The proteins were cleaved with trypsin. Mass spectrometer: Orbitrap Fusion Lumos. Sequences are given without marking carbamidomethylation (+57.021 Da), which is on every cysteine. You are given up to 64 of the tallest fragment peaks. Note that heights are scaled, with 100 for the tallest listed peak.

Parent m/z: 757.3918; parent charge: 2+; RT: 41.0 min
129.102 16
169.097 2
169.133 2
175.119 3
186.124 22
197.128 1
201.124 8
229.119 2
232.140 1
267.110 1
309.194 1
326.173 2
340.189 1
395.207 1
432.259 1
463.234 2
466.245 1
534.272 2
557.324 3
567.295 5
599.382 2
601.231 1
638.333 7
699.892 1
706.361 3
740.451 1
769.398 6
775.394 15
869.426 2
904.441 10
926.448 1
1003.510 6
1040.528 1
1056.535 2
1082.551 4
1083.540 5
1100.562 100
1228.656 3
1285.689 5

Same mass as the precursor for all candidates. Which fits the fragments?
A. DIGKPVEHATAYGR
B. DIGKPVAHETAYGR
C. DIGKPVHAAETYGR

Answer: A (DIGKPVEHATAYGR).

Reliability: high, 99%
Peak assignments: 175.119 y1 +R, 232.140 y2 +G, 395.207 y3 +Y, 466.245 y4 +A, 567.295 y5 +T, 638.333 y6 +A, 775.394 y7 +H, 904.441 y8 +E, 1003.510 y9 +V, 1100.562 y10 +P, 1228.656 y11 +K, 1285.689 y12 +G, 699.892 y13^2+ +I, 229.119 b2 +DI, 1082.551 y10-H2O, 1083.540 y10-NH3, 201.124 a2, 186.124 internal GK, 267.110 internal EH, 326.173 internal PVE, 463.234 internal PVEH, 534.272 internal PVEHA